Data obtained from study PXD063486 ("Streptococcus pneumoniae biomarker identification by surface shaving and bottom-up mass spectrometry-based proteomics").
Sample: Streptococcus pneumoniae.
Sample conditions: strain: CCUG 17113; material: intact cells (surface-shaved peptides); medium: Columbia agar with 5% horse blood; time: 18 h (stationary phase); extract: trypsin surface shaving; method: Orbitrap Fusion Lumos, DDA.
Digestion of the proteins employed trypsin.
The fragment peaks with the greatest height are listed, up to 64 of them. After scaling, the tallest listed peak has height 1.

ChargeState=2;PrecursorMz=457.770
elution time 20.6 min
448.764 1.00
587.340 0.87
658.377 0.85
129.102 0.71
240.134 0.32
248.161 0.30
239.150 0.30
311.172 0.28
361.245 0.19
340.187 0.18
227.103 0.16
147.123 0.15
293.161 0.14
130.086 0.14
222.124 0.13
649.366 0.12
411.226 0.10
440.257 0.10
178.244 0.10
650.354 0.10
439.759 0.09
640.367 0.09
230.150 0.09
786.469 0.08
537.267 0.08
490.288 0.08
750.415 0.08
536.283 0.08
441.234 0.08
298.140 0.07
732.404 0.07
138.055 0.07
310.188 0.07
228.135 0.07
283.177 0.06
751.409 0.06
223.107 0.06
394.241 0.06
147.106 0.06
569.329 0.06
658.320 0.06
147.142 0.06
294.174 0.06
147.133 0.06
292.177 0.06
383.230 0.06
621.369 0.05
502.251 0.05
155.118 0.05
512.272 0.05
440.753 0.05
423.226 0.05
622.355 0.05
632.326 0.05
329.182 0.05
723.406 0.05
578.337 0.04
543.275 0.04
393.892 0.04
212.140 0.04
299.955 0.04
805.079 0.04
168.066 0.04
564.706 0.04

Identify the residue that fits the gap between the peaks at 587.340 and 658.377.
The distance between the peaks is 71.037, which fits the residue mass of alanine (A), 71.037.

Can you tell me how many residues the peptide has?
Length: 8 residues.

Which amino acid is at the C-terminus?
Lysine (K).

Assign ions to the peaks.
  248.161 y2
  361.245 y3
  490.288 y4
  587.340 y5
  294.174 y5(2+)
  658.377 y6
  786.469 y7
  129.102 y1-H2O
  130.086 y1-NH3
  230.150 y2-H2O
  569.329 y5-H2O
  640.367 y6-H2O
  239.150 b2-H2O
  240.134 b2-NH3
  310.188 b3-H2O
  311.172 b3-NH3
  536.283 b5-H2O
  537.267 b5-NH3
  649.366 b6-H2O
  650.354 b6-NH3
  750.415 b7-H2O
  448.764 precursor-H2O(2+)
  227.103 internal-PE
  298.140 internal-APE
  340.187 internal-PEL
  411.226 internal-APEL
  441.234 internal-PELT

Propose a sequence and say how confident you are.
1. QKAPELTK: confident, 99%

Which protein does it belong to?
PspA (A0A1W6AZC4), residues 168 to 175 (shared; other genes: 6).

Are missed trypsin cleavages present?
The peptide has 1, after K2.

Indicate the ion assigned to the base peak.
The peak at m/z 448.764 is the ion precursor-H2O(2+), which here means the whole peptide after loss of water.